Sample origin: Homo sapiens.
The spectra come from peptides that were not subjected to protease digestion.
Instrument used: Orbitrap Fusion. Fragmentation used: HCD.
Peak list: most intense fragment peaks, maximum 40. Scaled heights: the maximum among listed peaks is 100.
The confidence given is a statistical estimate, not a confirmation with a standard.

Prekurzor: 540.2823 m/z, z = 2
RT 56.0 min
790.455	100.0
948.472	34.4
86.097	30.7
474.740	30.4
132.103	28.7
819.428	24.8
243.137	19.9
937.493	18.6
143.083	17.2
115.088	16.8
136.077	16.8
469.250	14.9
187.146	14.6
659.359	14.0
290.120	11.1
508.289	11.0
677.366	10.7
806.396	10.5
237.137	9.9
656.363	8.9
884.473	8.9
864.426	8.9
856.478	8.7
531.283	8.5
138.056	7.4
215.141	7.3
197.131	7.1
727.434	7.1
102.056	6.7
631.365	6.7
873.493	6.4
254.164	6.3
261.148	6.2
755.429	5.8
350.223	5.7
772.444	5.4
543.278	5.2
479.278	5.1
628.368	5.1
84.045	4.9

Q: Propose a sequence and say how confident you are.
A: AAM(+15.99)PRIYEL - 0.99

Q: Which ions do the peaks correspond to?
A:
84.05: imm E-H2O
86.10: imm L/I
102.06: imm E
115.09: a2
132.10: y1
136.08: imm Y
143.08: b2
243.14: y2-H2O
254.16: internal PR
261.15: y2
290.12: b3
469.25: y7²⁺
474.74: b8²⁺
479.28: b5-CH4SO
508.29: precursor-CH4SO²⁺
531.28: precursor-H2O²⁺
543.28: b5
628.37: a6
656.36: b6
659.36: internal PRIYE
755.43: b7-CH4SO
772.44: y6-H2O
790.46: y6
819.43: b7
873.49: y7-CH4SO
884.47: b8-CH4SO
937.49: y7
948.47: b8